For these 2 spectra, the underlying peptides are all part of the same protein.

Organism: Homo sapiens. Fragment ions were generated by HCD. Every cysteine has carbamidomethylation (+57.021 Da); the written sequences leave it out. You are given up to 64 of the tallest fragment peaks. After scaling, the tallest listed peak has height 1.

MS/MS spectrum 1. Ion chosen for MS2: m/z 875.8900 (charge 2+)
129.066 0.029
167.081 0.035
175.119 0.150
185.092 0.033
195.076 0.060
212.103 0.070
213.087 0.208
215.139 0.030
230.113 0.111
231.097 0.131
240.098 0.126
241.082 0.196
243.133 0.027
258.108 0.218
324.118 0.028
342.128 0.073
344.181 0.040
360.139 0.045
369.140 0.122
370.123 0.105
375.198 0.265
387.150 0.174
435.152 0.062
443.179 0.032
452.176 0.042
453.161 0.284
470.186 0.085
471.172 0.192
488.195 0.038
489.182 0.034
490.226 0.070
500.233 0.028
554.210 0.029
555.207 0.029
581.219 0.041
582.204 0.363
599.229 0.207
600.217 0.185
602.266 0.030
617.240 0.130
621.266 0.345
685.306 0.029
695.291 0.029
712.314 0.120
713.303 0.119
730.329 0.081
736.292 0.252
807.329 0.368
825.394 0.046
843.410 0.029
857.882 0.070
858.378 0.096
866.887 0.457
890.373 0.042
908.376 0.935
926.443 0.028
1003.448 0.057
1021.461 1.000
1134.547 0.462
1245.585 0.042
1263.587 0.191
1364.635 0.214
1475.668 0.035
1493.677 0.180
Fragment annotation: y1 +R (175.12), y3 +AE (375.20), y4 +D (490.23), y5 +M (621.27), y6 +D (736.29), y7 +A (807.33), y8 +T (908.38), y9 +L (1021.46), y10 +I (1134.55), y11 +E (1263.59), y12 +T (1364.64), y13 +E (1493.68), b2 +QE (258.11), b3 +E (387.15), b4 +T (488.20), b5 +E (617.24), b6 +I (730.33), b7 +L (843.41), y8-H2O (890.37), y9-H2O (1003.45), y11-H2O (1245.59), y13-H2O (1475.67), b2-H2O (240.10), b2-NH3 (241.08), b3-H2O (369.14), b3-NH3 (370.12), b4-H2O (470.19), b4-NH3 (471.17), b5-H2O (599.23), b5-NH3 (600.22), b6-H2O (712.31), b6-NH3 (713.30), b7-H2O (825.39), b8-H2O (926.44), a2 (230.11), precursor-H2O 2+ (866.89), internal ET-H2O (213.09), internal LT (215.14), internal ET (231.10), internal EI (243.13), internal EET-H2O (342.13), internal TEI (344.18), internal EET (360.14), internal EETE (489.18)
Peptide: QEETEILTADMDAER (prob. 99%)

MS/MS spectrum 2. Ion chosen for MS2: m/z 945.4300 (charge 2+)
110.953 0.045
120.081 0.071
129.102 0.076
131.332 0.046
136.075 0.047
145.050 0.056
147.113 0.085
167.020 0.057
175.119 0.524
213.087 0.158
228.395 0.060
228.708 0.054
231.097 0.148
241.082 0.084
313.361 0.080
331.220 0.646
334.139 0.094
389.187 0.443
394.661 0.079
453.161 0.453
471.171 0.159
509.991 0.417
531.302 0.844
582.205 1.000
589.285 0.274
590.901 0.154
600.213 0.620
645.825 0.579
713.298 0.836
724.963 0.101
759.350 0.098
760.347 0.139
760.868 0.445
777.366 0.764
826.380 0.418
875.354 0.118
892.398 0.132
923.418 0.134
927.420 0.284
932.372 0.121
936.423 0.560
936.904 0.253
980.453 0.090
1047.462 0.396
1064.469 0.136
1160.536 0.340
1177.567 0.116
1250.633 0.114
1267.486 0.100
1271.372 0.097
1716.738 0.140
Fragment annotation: y1 +R (175.12), y2 +R (331.22), y4 +AE (531.30), y6 +MD (777.37), y7 +D (892.40), y9 +TA (1064.47), y10 +L (1177.57), y10 2+ (589.29), y11 2+ +I (645.83), y13 2+ +TE (760.87), b2 +[-17.0265]-QE (241.08), b4 +ET (471.17), b5 +E (600.21), b6 +I (713.30), b7 +L (826.38), b8 +T (927.42), y6-H2O (759.35), y6-NH3 (760.35), y7-NH3 (875.35), y9-NH3 (1047.46), y10-NH3 (1160.54), b4-H2O (453.16), b5-H2O (582.21), b9-H2O (980.45), a2 (213.09), precursor-H2O 2+ (936.42), precursor-NH3 2+ (936.90), internal ET (231.10)
Peptide: [-17.0265]-QEETEILTADMDAERR (prob. 99%)

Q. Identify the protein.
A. Complement factor I (CFI, P05156).

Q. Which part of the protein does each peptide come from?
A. QEETEILTADMDAER (301-315), QEETEILTADMDAERR (301-316).

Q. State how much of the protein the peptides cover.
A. The peptides cover 16 of the 583 residues, i.e. 3%.